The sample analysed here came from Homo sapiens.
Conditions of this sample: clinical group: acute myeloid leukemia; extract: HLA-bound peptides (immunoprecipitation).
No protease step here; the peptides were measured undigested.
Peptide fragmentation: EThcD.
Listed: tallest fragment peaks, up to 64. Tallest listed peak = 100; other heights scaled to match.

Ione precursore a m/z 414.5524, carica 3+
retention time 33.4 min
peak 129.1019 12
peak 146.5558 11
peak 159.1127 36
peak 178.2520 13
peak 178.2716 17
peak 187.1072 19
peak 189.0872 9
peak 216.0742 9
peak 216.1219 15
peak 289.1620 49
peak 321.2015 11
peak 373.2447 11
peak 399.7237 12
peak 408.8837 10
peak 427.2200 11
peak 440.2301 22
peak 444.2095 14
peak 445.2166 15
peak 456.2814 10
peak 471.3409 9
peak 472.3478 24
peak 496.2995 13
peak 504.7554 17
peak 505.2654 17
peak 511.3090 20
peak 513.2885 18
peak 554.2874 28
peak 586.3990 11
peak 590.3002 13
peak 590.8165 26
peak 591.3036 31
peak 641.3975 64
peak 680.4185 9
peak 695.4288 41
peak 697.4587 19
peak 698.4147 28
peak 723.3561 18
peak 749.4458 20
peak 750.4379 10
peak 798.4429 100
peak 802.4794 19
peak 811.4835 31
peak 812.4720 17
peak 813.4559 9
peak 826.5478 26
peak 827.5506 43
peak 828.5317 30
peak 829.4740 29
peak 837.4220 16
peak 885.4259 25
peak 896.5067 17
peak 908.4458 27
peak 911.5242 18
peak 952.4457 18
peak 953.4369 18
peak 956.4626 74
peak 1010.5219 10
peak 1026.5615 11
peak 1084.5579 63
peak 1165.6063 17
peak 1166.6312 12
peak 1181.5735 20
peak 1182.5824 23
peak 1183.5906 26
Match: DTNLCAIHAKR - confident, 99%
Modified residues: none
Molecular formula: C51H88N18O16S
Monoisotopic mass: 1240.6346 Da
Precursor error: +0.6 ppm
Share of listed intensity explained: 29%
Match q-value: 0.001
Order not shown by the fragments: D1-T2, A6-I7
Peak assignments: 511.3090 y4, 695.4288 y6, 798.4429 y7, 399.7237 y7^2, 911.5242 y8, 513.2885 y9^2, 444.2095 b4, 885.4259 c8, 956.4626 c9, 1084.5579 c10, 496.2995 z4+H, 680.4185 z6+H, 189.0872 a2